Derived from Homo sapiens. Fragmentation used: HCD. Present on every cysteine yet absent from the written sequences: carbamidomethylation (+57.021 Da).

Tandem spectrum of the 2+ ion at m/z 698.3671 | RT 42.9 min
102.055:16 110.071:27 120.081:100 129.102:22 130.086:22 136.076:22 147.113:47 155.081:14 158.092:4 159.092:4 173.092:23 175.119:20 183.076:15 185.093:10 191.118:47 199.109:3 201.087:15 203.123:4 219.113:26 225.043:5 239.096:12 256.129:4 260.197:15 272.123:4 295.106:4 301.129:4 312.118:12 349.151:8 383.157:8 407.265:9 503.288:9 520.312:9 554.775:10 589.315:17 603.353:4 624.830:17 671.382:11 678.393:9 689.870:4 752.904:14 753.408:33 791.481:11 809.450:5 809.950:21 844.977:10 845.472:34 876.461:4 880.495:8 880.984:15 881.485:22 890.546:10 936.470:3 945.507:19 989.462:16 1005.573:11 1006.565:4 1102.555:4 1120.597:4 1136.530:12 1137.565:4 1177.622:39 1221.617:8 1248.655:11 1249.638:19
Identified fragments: {"y1 +K": 147.113, "y2 +L": 260.197, "y3 +F": 407.265, "y5 +RD": 678.393, "y6 +I": 791.481, "y7 +V": 890.546, "y8 +D": 1005.573, "y8^2+": 503.288, "y9 +D": 1120.597, "y10 +G": 1177.622, "y10^2+": 589.315, "y11 +A": 1248.655, "y11^2+": 624.830, "b2 +FA": 219.113, "b9": 989.462, "b10 +F": 1136.530, "y1-H2O": 129.102, "y1-NH3": 130.086, "a2": 191.118, "imm F": 120.081}
Sequence: FAGDDVIRDFLK [0.99]
Theoretical neutral mass: 1394.7194 Da | Precursor neutral mass: 1394.720 Da | Residues the ladder does not order: R8-D9